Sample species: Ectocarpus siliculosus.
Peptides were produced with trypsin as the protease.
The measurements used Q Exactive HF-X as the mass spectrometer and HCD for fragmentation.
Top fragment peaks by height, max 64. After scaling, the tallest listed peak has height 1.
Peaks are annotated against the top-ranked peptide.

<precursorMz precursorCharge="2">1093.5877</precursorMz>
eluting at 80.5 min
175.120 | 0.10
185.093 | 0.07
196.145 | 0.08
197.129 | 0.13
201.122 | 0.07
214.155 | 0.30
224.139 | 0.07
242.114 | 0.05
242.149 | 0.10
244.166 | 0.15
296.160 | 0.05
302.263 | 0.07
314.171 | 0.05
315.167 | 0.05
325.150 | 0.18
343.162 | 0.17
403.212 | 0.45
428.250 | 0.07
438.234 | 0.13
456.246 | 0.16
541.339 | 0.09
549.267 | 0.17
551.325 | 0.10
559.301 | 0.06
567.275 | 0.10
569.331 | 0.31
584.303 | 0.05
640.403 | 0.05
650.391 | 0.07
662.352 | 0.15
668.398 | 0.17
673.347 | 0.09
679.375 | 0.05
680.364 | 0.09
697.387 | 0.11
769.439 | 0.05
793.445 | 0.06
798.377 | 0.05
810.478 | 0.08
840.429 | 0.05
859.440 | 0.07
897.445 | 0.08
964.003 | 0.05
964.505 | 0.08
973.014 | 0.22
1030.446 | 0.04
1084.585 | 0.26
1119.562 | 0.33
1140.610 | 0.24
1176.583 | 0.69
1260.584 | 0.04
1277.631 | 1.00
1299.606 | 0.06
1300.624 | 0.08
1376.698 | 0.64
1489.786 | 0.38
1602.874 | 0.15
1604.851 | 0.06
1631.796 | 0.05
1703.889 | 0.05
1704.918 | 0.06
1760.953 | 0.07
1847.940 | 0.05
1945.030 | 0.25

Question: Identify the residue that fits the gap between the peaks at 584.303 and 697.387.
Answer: Taking the difference yields 113.084, in agreement with leucine or isoleucine (L/I), residue mass 113.084.

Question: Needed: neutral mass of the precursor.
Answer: Result 2185.161 Da; calc: (m/z − 1.00728) × 2.

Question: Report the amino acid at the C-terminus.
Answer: Arginine, written R.

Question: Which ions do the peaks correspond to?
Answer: {"y1": 175.120, "y3": 403.212, "y5": 559.301, "y6": 673.347, "y8": 859.440, "y10": 1119.562, "y11": 1176.583, "y12": 1277.631, "y13": 1376.698, "y14": 1489.786, "y15": 1602.874, "y17": 1760.953, "y19": 1945.030, "y19++": 973.014, "b2": 242.149, "b6": 584.303, "b7": 697.387, "b8": 810.478, "y19-H2O++": 964.003, "y19-NH3++": 964.505, "b2-H2O": 224.139, "b6-NH3": 567.275, "b7-H2O": 679.375, "b7-NH3": 680.364, "b8-NH3": 793.445, "a2": 214.155, "precursor-H2O++": 1084.585, "internal-PS": 185.093, "internal-VP": 197.129, "internal-VT": 201.122, "internal-PSG": 242.114, "internal-PSGT": 343.162, "internal-PSGTL": 456.246, "internal-PSGTLL": 569.331}

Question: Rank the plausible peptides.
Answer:
1. QLPSGTLLVTGPYSVNGVPMR (confidence 99%)

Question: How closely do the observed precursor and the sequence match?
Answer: Computed m/z 1093.5855, giving +2.0 ppm error.

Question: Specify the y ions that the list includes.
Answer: y1, y3, y5, y6, y8, y10, y11, y12, y13, y14, y15, y17 and y19.

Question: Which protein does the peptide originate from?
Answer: 60S ribosomal protein L6 (Esi_0055_0025, D7G468), residues 61 to 81.